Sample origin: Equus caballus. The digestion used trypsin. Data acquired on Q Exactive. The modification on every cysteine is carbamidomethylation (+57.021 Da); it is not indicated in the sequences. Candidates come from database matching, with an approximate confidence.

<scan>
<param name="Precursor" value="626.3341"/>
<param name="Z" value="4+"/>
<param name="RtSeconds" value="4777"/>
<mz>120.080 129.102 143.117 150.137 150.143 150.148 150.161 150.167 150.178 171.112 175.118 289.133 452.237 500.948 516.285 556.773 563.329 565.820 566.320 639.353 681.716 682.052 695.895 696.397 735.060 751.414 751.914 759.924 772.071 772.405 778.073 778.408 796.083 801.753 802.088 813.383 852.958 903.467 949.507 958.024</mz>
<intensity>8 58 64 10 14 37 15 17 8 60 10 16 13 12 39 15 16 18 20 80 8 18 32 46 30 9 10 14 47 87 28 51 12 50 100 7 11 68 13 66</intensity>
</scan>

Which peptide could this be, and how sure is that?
{"VAECKPIGEQLFVKPQDQFIR": "99%"}

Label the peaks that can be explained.
imm. F at 120.08, a2 at 143.12, b2 at 171.11, y1 at 175.12, CK internal at 289.13, y7^2+ at 452.24, y8^2+ at 516.29, b10^2+ at 556.77, y4 at 563.33, y9^2+ at 565.82, y9^2+ isotope at 566.32, y10^2+ at 639.35, y17^3+ at 681.72, y17^3+ isotope at 682.05, y11^2+ at 695.90, y11^2+ isotope at 696.40, y18^3+ at 735.06, y12-NH3^2+ at 751.41, y12-NH3^2+ isotope at 751.91, y12^2+ at 759.92, y19^3+ at 778.07, y19^3+ isotope at 778.41, y20^3+ at 801.75, y20^3+ isotope at 802.09, y14^2+ at 852.96, y7 at 903.47, y16-NH3^2+ at 949.51, y16^2+ at 958.02

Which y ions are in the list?
y1, y4, y7, y8, y9, y10, y11, y12, y14, y16, y17, y18, y19 and y20.

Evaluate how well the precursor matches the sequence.
With a calculated m/z of 626.3348, the error comes to -1.1 ppm.

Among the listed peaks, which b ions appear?
b2 and b10.